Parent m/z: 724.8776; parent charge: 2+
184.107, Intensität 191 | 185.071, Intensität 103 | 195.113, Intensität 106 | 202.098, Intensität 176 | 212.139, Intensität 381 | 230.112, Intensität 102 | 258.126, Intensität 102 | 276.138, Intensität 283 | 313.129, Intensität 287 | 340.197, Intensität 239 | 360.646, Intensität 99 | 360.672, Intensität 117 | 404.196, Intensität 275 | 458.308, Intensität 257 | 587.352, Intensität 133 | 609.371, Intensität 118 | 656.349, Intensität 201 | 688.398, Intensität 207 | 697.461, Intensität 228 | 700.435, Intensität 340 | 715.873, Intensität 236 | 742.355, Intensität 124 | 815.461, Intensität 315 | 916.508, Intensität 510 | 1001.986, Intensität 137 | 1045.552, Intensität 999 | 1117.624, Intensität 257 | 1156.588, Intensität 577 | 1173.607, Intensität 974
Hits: {"M[Oxidation]KQETDLELLGR": "confident, 99%"}
PTMs: oxidation on M1; Chemical formula: C60H105N17O22S; Explained intensity: 70%; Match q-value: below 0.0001; Protein match: Magnesium chelatase, subunit I, putative (CT0063, Q8KGA5); Precursor neutral mass: 1447.741 Da
Fragment matches:
184.107, Intensität 191 "unassigned" | 185.071, Intensität 103 "unassigned" | 195.113, Intensität 106 "unassigned" | 202.098, Intensität 176 "unassigned" | 212.139, Intensität 381 "b2-CH4SO" | 230.112, Intensität 102 "unassigned" | 258.126, Intensität 102 "b2-H2O" | 276.138, Intensität 283 "b2" | 313.129, Intensität 287 "unassigned" | 340.197, Intensität 239 "b3-CH4SO" | 360.646, Intensität 99 "unassigned" | 360.672, Intensität 117 "unassigned" | 404.196, Intensität 275 "b3" | 458.308, Intensität 257 "y4" | 587.352, Intensität 133 "y5" | 609.371, Intensität 118 "unassigned" | 656.349, Intensität 201 "unassigned" | 688.398, Intensität 207 "unassigned" | 697.461, Intensität 228 "unassigned" | 700.435, Intensität 340 "y6" | 715.873, Intensität 236 "precursor-H2O++" | 742.355, Intensität 124 "unassigned" | 815.461, Intensität 315 "y7" | 916.508, Intensität 510 "y8" | 1001.986, Intensität 137 "unassigned" | 1045.552, Intensität 999 "y9" | 1117.624, Intensität 257 "unassigned" | 1156.588, Intensität 577 "y10-NH3" | 1173.607, Intensität 974 "y10"

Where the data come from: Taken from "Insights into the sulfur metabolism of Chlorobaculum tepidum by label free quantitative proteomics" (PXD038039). This one is from Chlorobaculum tepidum TLS. The sample: material: whole cell lysate; time: 20 hours post incubation. Proteolysis: trypsin. Fragmentation = HCD.